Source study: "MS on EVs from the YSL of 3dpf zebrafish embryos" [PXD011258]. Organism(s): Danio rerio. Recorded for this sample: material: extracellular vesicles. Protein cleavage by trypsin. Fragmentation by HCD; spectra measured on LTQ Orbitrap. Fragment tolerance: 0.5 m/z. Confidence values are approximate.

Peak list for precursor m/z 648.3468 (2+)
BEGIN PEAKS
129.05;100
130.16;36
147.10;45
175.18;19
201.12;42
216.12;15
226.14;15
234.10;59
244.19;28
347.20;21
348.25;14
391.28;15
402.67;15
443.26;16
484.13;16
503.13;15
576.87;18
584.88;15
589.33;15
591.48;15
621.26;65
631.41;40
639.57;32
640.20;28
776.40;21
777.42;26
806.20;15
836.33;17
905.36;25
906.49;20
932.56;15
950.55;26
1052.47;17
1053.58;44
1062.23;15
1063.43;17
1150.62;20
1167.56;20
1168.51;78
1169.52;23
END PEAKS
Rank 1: KDFETSQLLSK
Match confidence: high
Runners-up: n/a
PTMs: none | Chemical formula: C57H94N14O20 | Monoisotopic mass: 1294.6769 Da | Mass error: +1.7 ppm | Matched intensity: 50% | Observed mass: 1294.679 Da | Residues the ladder does not order: S6-Q7
Matched peaks: 129.05 (y1-H2O), 621.26 (b5), 234.10 (y2), 147.10 (y1), 639.57 (precursor-H2O++), 244.19 (b2), 905.36 (y8), 776.40 (y7), 347.20 (y3), 1150.62 (y10-NH3), 1167.56 (y10), 836.33 (b7), 1052.47 (y9), 443.26 (y4-NH3), 226.14 (b2-H2O), 391.28 (b3), 503.13 (b4-NH3), 216.12 (a2 or y2-H2O)